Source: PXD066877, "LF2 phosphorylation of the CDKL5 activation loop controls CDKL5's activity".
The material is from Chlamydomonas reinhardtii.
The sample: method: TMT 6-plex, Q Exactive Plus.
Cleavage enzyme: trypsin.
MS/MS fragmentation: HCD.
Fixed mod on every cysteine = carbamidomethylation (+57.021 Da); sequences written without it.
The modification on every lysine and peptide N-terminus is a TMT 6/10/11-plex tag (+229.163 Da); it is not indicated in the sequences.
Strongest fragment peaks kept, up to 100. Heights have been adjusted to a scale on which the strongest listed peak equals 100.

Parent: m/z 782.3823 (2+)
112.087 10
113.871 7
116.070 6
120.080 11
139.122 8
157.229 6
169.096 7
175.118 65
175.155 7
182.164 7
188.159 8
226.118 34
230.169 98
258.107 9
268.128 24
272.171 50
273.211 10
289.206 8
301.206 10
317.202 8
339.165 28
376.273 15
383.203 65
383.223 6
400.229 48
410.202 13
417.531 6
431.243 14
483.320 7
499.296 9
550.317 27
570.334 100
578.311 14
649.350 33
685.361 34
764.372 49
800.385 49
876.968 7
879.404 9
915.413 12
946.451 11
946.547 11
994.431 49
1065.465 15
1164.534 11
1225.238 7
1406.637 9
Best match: SNFADDDAVPQR (confident, 99%)
Mods: only the fixed ones
Chemical formula: C63[13C]4H103N18[15N]O24
Monoisotopic mass: 1562.7528 Da
Precursor error: -1.8 ppm
Intensity explained: 74%
Species: Chlamydomonas reinhardtii
Stretches of unproven order: P10-Q11
Annotation: immonium R-NH3 112.087 | immonium F 120.080 | y1 175.118 | int(PQ) 226.118 | whole tag 230.169 | a1 289.206 | b1 317.202 | y3-NH3 383.203 | y3 400.229 | b2 431.243 | y4 499.296 | a3 550.317 | y5 570.334 | b3 578.311 | b4 649.350 | y6 685.361 | b5 764.372 | y7 800.385 | b6 879.404 | y8 915.413 | b7 994.431 | b8 1065.465 | b9 1164.534